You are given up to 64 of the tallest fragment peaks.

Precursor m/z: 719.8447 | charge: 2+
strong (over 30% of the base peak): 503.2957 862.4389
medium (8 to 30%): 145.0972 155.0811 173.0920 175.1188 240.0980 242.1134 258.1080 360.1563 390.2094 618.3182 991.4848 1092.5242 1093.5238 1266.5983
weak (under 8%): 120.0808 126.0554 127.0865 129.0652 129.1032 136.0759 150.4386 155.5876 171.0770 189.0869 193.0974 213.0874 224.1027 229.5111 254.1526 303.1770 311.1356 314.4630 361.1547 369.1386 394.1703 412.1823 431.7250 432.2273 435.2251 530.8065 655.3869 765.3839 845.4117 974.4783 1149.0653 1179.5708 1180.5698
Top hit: ATSSTEPFDLSQR
Confidence: almost certain
Elemental formula: C60H95N17O24 | Theoretical neutral mass: 1437.6736 Da | Error: +0.9 ppm | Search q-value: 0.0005 | Neutral mass: 1437.675 Da
Fragment matches: immonium F 120.0808; a2 145.0972; b2-H2O 155.0811; int(TS-H2O) 171.0770; b2 173.0920; y1 175.1188; int(TS) 189.0869; b3-H2O 242.1134; y2 303.1770; int(PFD) 360.1563; y3 390.2094; y7++ 431.7250; y4 503.2957; y5 618.3182; y6 765.3839; y7-NH3 845.4117; y7 862.4389; y8 991.4848; y9 1092.5242; y9 13C 1093.5238; y10 1179.5708; y10 13C 1180.5698; y11 1266.5983

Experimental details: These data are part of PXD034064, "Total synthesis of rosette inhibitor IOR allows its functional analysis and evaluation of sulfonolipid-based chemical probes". The digest was prepared with trypsin.